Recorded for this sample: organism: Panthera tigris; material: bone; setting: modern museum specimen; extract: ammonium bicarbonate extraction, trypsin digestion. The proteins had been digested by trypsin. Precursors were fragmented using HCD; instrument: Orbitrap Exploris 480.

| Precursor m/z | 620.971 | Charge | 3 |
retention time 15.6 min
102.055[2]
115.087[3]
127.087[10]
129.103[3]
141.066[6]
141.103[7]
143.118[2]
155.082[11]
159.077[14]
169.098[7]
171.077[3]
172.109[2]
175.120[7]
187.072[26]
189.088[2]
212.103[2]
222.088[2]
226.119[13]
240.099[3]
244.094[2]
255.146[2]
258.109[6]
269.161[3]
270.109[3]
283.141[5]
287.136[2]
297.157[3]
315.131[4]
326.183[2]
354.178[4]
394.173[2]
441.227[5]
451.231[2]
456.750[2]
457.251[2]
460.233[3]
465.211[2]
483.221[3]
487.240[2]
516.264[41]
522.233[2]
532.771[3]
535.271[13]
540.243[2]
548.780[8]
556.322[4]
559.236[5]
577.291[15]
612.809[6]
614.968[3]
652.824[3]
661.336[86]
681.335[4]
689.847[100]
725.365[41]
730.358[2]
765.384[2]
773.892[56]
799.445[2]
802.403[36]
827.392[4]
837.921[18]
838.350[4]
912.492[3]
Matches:
- GEAGPAGPAGPAGPRGSP[Oxidation]GER (prob. 55%)
Fragment annotation:
| m/z | ion |
|---|---|
| 102.055 | Imm-E |
| 127.087 | GP-CO internal |
| 141.103 | PA-CO internal |
| 155.082 | GP internal |
| 159.077 | a(2) |
| 169.098 | PA internal |
| 171.077 | P[Oxidation]G internal |
| 175.120 | y(1) |
| 187.072 | b(2) |
| 226.119 | AGP internal |
| 240.099 | b(3)-H2O |
| 258.109 | b(3) |
| 283.141 | GPAG internal |
| 287.136 | y(2)-NH3 |
| 297.157 | AGPA internal |
| 315.131 | b(4) |
| 394.173 | b(5)-H2O |
| 451.231 | PAGPAG internal |
| 465.211 | b(6)-H2O |
| 483.221 | b(6) |
| 522.233 | b(7)-H2O |
| 535.271 | y(18)^3+ |
| 540.243 | b(7) |
| 548.780 | y(11)^2+ |
| 577.291 | y(12)^2+ |
| 612.809 | y(13)^2+ |
| 614.968 | prec-H2O^3+ |
| 652.824 | y(14)-NH3^2+ |
| 661.336 | y(14)^2+ |
| 681.335 | y(15)-NH3^2+ |
| 689.847 | y(15)^2+ |
| 725.365 | y(16)^2+ |
| 765.384 | y(17)-NH3^2+ |
| 773.892 | y(17)^2+ |
| 802.403 | y(18)^2+ |
| 837.921 | y(19)^2+ |